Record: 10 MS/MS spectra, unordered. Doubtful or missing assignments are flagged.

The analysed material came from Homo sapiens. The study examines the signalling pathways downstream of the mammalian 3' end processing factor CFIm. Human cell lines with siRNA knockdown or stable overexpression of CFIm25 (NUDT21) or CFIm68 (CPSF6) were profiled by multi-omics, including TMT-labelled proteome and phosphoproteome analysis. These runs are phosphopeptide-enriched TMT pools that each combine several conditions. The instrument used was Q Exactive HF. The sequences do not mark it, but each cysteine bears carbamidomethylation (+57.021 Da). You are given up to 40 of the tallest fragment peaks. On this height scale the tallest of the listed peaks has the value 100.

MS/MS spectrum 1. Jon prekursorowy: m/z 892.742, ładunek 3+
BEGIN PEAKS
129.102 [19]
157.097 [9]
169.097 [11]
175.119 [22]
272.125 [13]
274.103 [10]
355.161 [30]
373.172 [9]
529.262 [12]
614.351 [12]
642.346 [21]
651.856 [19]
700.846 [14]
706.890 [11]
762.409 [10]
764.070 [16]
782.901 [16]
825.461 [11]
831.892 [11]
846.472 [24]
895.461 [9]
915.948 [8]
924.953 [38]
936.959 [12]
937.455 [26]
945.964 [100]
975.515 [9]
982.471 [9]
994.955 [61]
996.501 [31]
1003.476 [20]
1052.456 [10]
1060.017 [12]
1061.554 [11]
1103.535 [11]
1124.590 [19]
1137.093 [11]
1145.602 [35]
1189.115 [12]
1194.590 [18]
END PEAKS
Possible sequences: no peptide assigned

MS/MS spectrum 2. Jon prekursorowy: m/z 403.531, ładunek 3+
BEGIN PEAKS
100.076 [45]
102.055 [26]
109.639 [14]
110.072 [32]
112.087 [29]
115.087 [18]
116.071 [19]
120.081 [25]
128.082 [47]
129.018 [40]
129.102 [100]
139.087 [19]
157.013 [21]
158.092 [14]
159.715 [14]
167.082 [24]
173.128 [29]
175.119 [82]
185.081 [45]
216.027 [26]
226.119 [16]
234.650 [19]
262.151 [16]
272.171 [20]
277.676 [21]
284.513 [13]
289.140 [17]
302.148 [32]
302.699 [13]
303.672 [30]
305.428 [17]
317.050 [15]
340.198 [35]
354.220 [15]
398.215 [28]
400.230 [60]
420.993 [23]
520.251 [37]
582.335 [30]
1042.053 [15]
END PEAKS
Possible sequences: unknown

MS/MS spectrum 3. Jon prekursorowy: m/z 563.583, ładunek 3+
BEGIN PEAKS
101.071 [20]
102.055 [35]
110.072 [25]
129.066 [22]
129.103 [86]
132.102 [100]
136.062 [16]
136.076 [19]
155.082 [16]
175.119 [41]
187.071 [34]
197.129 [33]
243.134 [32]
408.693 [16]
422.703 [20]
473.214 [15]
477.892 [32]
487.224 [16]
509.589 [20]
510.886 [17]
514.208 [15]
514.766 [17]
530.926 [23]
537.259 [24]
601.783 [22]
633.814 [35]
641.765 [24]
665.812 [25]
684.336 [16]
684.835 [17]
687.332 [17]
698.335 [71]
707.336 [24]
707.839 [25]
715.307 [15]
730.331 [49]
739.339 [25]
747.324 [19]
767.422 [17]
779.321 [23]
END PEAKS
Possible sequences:
#1 M[+15.9949]ASRRS[+79.9663]EEKEAGEI | 50%
#2 M[+15.9949]AS[+79.9663]RRSEEKEAGEI | 50%
Positional isomers that this scan does not fully resolve.
Assignments for the leading candidate: y1 +I = 132.102; b13++ = 779.321; y2-H2O = 243.134; y9-H3PO4++ = 487.224; b2-CH4SO = 155.082; b6-H3PO4 = 687.332; b7-H3PO4++ = 408.693; b8-H3PO4++ = 473.214; b9-H3PO4++ = 537.259; b10-H3PO4++ = 601.783; b10-H2O++ = 641.765; b12-H3PO4++ = 665.812; b13-H3PO4++ = 730.331; parent-H3PO4+++ = 530.926; E immonium = 102.055

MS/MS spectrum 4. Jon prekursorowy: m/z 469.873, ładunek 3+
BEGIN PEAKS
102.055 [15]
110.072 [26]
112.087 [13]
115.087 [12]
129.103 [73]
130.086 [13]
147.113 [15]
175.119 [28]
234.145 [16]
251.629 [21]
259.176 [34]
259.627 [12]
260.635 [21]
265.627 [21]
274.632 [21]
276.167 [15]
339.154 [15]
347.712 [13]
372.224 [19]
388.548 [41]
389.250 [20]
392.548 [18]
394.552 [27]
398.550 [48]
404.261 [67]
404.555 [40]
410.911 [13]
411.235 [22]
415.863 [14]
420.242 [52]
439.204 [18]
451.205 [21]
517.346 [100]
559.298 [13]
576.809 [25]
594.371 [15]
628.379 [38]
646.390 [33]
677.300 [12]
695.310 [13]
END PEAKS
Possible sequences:
#1 SSRS[+79.9663]S[+79.9663]PELTRK | 35%
#2 SS[+79.9663]RSS[+79.9663]PELTRK | 20%
#3 S[+79.9663]SRSS[+79.9663]PELTRK | 20%
#4 S[+79.9663]SRS[+79.9663]SPELTRK | 5%
#5 anything else | 20%
Positional isomers that this scan does not fully resolve.
Assignments for the leading candidate: y1 +K = 147.113; y3 +TR = 404.261; y4 +L = 517.346; y4++ = 259.176; y5 +E = 646.390; y6++ +P = 372.224; y1-H2O = 129.103; y1-NH3 = 130.086; y5-H2O = 628.379; E immonium = 102.055; R-NH3 immonium = 112.087

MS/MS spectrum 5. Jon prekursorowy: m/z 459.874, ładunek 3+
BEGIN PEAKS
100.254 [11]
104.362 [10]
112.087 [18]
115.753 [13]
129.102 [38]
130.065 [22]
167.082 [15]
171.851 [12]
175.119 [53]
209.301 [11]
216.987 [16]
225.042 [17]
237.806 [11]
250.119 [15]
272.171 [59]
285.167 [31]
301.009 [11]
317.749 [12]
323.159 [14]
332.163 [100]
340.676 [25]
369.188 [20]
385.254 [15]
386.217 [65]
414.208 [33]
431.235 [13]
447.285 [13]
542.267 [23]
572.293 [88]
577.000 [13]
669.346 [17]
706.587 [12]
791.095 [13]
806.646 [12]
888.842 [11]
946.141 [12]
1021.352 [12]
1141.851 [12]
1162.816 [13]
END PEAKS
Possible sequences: none found

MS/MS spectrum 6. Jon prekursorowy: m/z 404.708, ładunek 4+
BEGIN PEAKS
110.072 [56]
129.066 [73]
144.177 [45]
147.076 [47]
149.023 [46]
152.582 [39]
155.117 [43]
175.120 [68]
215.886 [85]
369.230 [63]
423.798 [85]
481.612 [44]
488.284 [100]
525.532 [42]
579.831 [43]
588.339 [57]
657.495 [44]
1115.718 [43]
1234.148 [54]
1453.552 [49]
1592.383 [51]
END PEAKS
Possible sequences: not identified

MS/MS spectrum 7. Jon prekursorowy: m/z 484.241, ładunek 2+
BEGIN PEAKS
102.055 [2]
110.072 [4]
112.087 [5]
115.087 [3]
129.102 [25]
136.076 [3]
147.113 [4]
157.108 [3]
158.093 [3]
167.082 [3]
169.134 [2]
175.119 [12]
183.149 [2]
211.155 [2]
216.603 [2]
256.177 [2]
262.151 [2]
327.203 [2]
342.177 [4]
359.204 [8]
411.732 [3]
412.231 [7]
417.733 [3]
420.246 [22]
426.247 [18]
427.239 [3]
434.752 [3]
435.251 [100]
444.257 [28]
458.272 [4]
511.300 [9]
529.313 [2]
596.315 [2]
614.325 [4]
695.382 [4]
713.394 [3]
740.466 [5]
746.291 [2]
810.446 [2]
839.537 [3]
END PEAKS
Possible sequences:
#1 RVSS[+79.9663]VPSR | 75%
#2 RVS[+79.9663]SVPSR | 25%
Positional isomers that this scan does not fully resolve.
Assignments for the leading candidate: y1 +R = 175.119; y2 +S = 262.151; y3 +P = 359.204; y4 +V = 458.272; b2 +RV = 256.177; y1-H2O = 157.108; y1-NH3 = 158.093; y3-NH3 = 342.177; y6-H3PO4 = 614.325; y7-H3PO4 = 713.394; b4-H3PO4 = 412.231; b5-H3PO4 = 511.300; b7-H3PO4 = 695.382; parent-H3PO4++ = 435.251; R-NH3 immonium = 112.087

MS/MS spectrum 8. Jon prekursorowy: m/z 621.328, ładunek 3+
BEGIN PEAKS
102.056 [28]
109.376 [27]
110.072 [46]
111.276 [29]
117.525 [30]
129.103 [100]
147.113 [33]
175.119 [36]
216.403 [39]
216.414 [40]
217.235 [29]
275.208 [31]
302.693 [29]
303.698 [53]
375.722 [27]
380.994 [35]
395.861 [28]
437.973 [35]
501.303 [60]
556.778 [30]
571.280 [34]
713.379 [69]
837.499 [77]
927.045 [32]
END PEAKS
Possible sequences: unidentified

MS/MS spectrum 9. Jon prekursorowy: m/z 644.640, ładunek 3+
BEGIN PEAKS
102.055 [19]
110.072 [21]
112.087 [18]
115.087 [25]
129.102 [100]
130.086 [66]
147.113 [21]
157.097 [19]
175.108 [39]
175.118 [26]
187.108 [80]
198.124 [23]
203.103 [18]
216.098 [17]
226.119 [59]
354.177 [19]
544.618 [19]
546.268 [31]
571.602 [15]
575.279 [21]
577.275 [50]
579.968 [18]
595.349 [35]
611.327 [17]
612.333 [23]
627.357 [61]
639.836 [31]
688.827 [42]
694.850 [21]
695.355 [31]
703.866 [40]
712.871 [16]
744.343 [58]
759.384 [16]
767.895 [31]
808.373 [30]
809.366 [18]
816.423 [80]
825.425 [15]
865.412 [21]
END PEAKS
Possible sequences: no reliable match

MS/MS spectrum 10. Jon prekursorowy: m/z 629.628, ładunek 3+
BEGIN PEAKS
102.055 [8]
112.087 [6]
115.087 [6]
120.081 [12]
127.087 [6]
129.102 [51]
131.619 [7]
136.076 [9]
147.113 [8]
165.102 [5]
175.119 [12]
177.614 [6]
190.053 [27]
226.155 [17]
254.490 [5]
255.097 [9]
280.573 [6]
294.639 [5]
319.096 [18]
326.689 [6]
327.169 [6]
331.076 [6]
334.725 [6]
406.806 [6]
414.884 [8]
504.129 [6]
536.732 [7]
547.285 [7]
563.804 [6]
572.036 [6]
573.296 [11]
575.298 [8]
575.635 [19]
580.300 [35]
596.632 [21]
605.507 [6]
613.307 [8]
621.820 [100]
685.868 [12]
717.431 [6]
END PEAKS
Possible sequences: no reliable match